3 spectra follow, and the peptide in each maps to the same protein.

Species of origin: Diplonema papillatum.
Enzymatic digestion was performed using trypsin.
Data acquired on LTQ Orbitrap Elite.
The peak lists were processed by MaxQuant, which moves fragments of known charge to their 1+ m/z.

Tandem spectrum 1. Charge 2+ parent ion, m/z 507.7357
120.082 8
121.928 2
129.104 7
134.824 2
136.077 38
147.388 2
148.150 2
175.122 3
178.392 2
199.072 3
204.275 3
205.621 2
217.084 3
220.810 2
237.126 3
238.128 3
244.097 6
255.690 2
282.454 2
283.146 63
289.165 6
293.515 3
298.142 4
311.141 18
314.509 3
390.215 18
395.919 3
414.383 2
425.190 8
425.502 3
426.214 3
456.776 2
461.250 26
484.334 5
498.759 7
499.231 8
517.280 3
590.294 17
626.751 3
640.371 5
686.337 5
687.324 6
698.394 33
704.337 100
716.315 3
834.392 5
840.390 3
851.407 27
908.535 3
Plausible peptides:
  YFNEATGGR (confident, 99%)
Peak assignments: y1 = 175.12 | y3 = 289.17 | y4 = 390.22 | y5 = 461.25 | y6 = 590.29 | y7 = 704.34 | y8 = 851.41 | b2 = 311.14 | b3 = 425.19 | a2 = 283.15 | prec-NH3++ = 499.23 | internal NE = 244.10 | imm F = 120.08 | imm Y = 136.08

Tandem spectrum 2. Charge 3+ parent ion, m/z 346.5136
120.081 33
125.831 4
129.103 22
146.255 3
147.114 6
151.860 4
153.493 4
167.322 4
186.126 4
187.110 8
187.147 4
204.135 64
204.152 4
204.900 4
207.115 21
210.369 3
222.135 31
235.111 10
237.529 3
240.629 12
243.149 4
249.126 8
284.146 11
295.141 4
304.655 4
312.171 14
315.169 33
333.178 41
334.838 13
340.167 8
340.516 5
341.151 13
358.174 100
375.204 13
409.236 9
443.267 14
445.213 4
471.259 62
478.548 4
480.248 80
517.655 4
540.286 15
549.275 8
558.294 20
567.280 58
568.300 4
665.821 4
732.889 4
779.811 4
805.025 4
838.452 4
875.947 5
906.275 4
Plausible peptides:
  LTQQSFDAK (probable, 95%)
Peak assignments: y1 = 147.11 | y3 = 333.18 | y4 = 480.25 | y4++ = 240.63 | y5 = 567.28 | y5++ = 284.15 | b4 = 471.26 | b5 = 558.29 | y1-H2O = 129.10 | y3-H2O = 315.17 | y5-H2O = 549.28 | b5-H2O = 540.29 | a2 = 187.15 | a4 = 443.27 | prec-H2O+++ = 340.52 | internal SF-CO = 207.12 | internal SF = 235.11 | internal TQQ = 358.17 | imm F = 120.08

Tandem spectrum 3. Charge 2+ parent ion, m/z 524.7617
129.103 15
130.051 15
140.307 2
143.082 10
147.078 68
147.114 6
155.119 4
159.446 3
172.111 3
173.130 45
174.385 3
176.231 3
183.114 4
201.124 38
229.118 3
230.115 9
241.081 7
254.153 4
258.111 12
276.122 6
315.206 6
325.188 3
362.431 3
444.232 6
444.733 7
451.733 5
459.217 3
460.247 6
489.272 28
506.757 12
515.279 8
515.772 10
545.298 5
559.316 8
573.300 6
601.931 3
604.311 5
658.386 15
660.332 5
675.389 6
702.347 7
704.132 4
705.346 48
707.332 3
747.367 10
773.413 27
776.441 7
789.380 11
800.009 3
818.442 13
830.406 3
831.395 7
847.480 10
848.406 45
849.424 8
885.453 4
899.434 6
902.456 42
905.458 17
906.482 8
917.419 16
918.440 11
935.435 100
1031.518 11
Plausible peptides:
  ISTKEVDEQ (confident, 99%)
Peak assignments: y1 = 147.08 | y2 = 276.12 | y6 = 747.37 | y7 = 848.41 | y8 = 935.44 | b2 = 201.12 | b5 = 559.32 | b6 = 658.39 | b7 = 773.41 | b8 = 902.46 | b8++ = 451.73 | y1-NH3 = 130.05 | y2-H2O = 258.11 | y7-H2O = 830.41 | y7-NH3 = 831.40 | y8-H2O = 917.42 | y8-H2O++ = 459.22 | b2-H2O = 183.11 | a2 = 173.13

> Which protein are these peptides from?
Tubulin beta chain (Btub, D9YM19).

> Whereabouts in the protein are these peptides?
YFNEATGGR (43-51), LTQQSFDAK (282-290), ISTKEVDEQ (314-322).

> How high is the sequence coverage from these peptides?
Sequence coverage is 6% (27 of 439 residues).